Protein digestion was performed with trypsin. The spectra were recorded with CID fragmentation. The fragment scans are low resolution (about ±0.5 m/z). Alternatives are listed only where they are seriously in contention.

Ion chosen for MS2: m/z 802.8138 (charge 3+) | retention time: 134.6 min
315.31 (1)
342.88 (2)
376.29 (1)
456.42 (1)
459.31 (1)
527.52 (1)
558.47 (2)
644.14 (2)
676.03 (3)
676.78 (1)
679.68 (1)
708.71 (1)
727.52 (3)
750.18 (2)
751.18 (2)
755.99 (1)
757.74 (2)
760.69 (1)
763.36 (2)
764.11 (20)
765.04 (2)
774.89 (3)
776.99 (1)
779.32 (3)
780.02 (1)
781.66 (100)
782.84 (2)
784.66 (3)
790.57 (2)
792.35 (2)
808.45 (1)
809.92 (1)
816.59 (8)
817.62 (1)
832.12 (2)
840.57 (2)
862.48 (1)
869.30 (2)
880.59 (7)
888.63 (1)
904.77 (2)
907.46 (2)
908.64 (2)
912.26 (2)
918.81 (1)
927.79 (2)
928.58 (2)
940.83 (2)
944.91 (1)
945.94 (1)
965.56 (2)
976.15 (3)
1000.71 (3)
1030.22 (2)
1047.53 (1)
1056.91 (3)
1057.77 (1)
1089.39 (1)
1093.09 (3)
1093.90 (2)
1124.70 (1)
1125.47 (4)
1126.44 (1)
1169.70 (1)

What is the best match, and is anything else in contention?
(+229.16)-LLAAEAEELK(+229.16)PLFM(+15.99)K(+229.16)
Match probability: 99%

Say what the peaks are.
m/z 880.59: y5
m/z 676.03: y7 2+ +LK(+229.16)
m/z 940.83: y12 2+
m/z 976.15: y13 2+ +A
m/z 727.52: b5
m/z 764.11: b10 2+
m/z 869.30: b12 2+ +PL